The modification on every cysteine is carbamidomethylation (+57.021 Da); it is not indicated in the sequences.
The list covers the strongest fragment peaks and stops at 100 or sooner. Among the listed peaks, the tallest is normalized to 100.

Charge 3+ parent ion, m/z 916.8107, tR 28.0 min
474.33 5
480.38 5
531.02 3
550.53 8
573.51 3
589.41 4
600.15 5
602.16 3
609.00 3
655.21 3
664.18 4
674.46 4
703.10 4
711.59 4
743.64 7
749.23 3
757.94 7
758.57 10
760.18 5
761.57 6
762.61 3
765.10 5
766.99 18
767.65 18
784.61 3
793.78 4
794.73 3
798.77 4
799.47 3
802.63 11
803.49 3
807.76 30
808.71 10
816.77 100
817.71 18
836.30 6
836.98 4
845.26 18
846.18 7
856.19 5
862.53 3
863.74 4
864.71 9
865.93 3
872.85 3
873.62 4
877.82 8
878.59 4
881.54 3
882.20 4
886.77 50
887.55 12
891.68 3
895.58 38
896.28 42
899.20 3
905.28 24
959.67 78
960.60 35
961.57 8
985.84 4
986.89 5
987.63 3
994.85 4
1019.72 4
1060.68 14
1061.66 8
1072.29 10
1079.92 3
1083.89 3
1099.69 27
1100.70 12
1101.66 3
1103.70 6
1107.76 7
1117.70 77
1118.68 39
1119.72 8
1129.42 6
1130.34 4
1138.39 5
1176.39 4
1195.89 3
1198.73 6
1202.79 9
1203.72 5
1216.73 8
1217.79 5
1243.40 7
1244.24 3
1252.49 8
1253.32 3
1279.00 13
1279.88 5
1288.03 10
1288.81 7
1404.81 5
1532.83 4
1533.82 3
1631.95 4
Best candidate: LAENHPQLTVVSDQVGTPTSTVDLAR
Match probability: 99%
Modified residues: none
Chemical formula: C117H194N34O42
Error: +0.5 ppm
Explained intensity: 61%
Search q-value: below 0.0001
Measured neutral mass: 2747.410 Da
Stretches of unproven order: L1-V10, S12-D13, D23-A25
Ions assigned:
m/z 474.33: y4
m/z 573.51: y5
m/z 674.46: y6
m/z 703.10: b13^2+
m/z 761.57: y7
m/z 762.61: y7 M+1
m/z 766.99: b14^2+
m/z 807.76: b15-18^2+
m/z 816.77: b15^2+
m/z 845.26: b16^2+
m/z 862.53: y8
m/z 886.77: b17-18^2+
m/z 895.58: b17^2+
m/z 959.67: y9
m/z 960.60: y9 M+1
m/z 987.63: b9-17
m/z 1060.68: y10
m/z 1061.66: y10 M+1
m/z 1099.69: y11-18
m/z 1100.70: y11-18 M+1
m/z 1103.70: b10
m/z 1117.70: y11
m/z 1118.68: y11 M+1
m/z 1198.73: y12-18
m/z 1202.79: b11
m/z 1203.72: b11 M+1
m/z 1216.73: y12
m/z 1217.79: y12 M+1
m/z 1279.00: b25-18^2+
m/z 1288.03: b25^2+
m/z 1404.81: b13
m/z 1532.83: b14
m/z 1533.82: b14 M+1
m/z 1631.95: b15

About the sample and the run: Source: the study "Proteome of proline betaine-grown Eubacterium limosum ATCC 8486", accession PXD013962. Species sampled: Eubacterium limosum. The sample: strain: ATCC 8486; material: cells; medium: defined medium with 50 mM proline betaine; treatment: growth substrate proline betaine. The proteins were cleaved with trypsin. The data come from Orbitrap Fusion. The fragment scans are low resolution (about ±0.5 m/z).